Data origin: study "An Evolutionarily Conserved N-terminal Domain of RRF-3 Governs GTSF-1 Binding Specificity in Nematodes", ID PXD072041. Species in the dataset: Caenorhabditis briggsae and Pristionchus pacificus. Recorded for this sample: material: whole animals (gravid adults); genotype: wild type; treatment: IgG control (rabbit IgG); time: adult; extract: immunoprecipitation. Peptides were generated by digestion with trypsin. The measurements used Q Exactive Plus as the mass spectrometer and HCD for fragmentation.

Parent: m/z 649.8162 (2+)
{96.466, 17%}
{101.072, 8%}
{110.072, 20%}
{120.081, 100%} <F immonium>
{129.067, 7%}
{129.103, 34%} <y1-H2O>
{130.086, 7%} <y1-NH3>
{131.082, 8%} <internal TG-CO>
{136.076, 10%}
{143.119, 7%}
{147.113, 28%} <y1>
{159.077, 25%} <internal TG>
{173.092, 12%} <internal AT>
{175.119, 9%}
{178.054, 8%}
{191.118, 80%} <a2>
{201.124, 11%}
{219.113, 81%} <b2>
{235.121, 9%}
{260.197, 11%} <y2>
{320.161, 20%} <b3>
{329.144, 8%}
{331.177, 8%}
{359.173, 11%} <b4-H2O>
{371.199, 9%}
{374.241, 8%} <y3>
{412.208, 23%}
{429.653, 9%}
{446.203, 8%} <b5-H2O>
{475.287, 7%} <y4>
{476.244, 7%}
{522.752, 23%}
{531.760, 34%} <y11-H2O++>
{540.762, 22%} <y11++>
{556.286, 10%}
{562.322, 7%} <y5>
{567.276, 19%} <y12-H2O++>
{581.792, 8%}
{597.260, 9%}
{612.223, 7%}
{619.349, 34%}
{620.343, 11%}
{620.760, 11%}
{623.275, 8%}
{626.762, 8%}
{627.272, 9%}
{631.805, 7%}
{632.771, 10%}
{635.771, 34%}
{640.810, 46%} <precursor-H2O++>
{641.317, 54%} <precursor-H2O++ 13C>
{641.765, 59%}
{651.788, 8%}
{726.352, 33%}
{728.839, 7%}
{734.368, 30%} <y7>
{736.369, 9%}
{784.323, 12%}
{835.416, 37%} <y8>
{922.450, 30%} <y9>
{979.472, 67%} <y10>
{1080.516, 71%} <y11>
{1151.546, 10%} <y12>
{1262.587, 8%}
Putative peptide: FATGSTDGSTNLK
Match probability: 0.99
Modifications: none | Formula: C54H87N15O22 | Theoretical neutral mass: 1297.6150 Da | Bonds covered: 11 of 12 | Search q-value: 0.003 | Protein match: Citrate synthase (WBGene00092000, A0A454XLK2) | Protein positions: 24-36 | Species: Pristionchus pacificus | Neutral mass: 1297.618 Da | Peptide ends: one end was not made by the enzyme